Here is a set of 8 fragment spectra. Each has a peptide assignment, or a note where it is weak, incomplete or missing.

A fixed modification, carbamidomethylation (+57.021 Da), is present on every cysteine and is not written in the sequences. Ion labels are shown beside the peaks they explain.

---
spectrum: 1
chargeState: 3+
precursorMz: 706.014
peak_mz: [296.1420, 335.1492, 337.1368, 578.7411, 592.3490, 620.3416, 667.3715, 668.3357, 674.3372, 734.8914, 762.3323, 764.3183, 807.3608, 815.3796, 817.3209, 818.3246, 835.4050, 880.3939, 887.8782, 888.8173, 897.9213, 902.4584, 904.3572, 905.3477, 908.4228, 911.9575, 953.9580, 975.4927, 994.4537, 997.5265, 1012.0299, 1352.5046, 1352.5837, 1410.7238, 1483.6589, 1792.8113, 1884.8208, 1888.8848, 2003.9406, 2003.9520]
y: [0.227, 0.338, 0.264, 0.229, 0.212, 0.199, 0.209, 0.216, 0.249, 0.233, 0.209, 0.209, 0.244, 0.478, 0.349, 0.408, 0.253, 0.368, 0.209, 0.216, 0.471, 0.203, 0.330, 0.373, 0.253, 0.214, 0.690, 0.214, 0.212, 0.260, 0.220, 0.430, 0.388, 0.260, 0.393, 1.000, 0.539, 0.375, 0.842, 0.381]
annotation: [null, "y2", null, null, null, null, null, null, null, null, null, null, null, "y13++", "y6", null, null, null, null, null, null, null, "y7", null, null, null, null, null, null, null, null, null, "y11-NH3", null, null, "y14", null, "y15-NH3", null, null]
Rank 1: IPLYFLTLNHSFGYDCR (prob. 90%)
Order not fixed by the main ion series: I1-L3, F5-H10, F12-D15, C16-R17

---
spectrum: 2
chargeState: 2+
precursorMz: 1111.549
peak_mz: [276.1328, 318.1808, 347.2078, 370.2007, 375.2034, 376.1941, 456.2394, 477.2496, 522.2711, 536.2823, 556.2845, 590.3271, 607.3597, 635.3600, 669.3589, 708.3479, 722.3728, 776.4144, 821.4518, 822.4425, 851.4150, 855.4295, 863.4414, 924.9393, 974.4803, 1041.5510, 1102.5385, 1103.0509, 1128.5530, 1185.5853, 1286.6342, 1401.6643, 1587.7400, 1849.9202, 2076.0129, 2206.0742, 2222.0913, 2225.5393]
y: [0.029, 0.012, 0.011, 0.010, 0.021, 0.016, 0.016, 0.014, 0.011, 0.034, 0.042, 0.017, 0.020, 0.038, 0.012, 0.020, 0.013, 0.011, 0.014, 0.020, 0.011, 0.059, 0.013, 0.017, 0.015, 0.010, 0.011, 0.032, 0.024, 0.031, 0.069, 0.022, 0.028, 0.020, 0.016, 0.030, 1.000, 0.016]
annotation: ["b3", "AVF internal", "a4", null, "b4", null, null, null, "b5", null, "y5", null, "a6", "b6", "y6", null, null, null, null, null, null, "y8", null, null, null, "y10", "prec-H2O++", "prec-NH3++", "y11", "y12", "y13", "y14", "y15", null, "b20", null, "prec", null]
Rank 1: FGAVFLWDTGSSVGEITGHNK (prob. 99%)
Order not fixed by the main ion series: F1-A3, S12-V13, G14-E15, T17-N20

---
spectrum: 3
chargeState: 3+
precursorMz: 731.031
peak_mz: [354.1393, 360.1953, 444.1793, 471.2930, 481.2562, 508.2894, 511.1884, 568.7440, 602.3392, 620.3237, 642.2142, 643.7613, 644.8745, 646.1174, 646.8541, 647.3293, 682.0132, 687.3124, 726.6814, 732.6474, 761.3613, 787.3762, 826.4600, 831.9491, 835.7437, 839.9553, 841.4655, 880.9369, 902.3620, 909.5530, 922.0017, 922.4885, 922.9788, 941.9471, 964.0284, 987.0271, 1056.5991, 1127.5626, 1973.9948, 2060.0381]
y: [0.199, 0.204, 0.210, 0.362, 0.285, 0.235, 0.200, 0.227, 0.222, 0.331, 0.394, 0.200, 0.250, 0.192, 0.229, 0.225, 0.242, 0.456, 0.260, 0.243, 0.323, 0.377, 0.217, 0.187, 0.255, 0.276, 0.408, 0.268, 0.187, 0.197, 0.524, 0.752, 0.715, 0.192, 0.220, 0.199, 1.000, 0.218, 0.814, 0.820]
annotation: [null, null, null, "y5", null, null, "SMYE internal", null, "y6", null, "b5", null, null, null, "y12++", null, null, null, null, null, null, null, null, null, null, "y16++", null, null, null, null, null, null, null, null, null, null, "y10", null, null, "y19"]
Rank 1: MSMYEASVHVPLLMMGPGIK (prob. 90%)
Order not fixed by the main ion series: S2-Y4, A6-V8, H9-V10, P11-M14, G16-K20

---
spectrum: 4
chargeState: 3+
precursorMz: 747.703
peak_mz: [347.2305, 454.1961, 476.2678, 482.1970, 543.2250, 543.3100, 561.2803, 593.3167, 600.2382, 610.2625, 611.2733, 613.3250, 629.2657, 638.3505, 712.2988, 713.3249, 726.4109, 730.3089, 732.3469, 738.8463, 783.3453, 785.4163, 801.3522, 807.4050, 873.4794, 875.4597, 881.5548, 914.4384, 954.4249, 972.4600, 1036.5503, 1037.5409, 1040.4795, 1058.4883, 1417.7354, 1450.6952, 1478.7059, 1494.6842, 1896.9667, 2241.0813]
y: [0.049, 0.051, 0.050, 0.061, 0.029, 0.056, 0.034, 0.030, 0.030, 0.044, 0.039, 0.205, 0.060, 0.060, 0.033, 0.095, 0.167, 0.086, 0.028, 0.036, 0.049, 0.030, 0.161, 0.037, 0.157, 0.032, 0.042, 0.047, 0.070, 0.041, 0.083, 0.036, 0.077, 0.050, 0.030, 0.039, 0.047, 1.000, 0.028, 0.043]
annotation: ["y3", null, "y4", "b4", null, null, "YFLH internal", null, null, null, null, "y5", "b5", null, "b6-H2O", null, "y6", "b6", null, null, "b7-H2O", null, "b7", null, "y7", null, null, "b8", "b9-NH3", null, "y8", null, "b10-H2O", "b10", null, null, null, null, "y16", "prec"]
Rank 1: SQEHFTALGSFYFLHESLK (prob. 99%)
Order not fixed by the main ion series: S1-E3, G9-S10, S17-K19

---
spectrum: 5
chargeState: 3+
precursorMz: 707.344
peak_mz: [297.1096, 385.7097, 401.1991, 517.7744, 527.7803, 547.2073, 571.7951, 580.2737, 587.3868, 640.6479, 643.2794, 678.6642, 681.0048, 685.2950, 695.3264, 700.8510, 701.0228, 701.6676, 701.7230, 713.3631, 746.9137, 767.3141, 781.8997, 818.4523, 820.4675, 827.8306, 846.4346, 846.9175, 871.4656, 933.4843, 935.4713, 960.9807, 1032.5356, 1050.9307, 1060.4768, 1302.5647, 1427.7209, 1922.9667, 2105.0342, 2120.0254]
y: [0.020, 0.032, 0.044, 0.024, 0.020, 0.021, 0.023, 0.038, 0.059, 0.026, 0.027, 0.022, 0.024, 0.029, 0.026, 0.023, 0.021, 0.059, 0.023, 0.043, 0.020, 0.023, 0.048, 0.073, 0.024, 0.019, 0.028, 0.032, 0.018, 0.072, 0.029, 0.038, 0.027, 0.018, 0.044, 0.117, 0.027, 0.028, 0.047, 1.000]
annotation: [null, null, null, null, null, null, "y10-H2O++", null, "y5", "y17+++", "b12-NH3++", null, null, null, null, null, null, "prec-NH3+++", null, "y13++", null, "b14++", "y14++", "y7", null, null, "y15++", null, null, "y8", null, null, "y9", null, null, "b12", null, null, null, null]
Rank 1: AEDIEHHAGQVDCALSLVR (prob. 90%)
Order not fixed by the main ion series: A1-E2, D3-I4, H7-Q10, C13-A14, L15-R19

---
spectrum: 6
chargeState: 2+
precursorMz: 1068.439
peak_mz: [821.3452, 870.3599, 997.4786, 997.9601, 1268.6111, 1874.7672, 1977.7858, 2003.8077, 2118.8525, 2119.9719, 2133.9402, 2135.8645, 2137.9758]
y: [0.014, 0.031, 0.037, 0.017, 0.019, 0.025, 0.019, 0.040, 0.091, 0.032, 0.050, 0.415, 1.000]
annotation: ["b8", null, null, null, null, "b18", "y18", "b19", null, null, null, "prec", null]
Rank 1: ASQADFNSDYSGDKSEATEN (prob. 60%)

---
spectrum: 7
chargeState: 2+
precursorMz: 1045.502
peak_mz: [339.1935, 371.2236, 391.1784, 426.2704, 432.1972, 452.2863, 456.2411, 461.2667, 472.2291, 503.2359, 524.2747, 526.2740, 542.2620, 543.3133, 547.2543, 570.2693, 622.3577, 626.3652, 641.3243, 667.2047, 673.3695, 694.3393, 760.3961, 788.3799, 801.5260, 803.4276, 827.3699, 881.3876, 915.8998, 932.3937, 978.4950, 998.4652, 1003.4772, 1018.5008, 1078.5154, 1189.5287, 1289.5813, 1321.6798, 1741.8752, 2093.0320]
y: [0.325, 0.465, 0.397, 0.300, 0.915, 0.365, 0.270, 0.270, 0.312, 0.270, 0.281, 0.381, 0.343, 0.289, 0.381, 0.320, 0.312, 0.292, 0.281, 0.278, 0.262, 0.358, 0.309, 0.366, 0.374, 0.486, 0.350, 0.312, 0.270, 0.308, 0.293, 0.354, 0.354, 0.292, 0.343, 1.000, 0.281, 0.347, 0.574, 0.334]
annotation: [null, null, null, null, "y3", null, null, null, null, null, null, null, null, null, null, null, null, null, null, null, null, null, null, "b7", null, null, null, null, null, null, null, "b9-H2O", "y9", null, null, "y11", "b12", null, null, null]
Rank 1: FDSPDLLLDASDQAGLPCR (prob. 90%)
Order not fixed by the main ion series: F1-L7, D9-A10, S11-D12, Q13-L16, P17-R19

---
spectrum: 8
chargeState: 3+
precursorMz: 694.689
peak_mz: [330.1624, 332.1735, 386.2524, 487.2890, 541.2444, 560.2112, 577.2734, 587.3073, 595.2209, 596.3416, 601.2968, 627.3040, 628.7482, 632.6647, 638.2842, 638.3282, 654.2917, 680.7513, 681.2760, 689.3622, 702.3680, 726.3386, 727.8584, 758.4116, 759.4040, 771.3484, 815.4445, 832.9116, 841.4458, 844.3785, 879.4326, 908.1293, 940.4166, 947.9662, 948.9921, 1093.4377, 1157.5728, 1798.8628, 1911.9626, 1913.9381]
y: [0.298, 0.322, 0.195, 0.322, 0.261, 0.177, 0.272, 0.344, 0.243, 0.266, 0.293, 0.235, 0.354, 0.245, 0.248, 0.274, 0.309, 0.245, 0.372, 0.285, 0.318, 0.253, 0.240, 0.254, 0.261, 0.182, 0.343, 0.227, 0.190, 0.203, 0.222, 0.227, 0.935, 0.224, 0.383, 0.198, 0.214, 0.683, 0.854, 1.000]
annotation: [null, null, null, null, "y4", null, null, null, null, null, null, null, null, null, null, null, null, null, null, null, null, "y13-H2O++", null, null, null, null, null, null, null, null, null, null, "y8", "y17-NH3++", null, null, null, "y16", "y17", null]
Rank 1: AVLTIDEKGSKPSTNSCFK (prob. 60%)

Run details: Taxonomy: Mus musculus. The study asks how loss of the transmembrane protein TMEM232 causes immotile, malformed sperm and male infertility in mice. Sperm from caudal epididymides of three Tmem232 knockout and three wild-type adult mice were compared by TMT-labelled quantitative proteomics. Digestion: trypsin. Recorded on timsTOF Pro. Note that fragments of known charge are reported as if singly charged.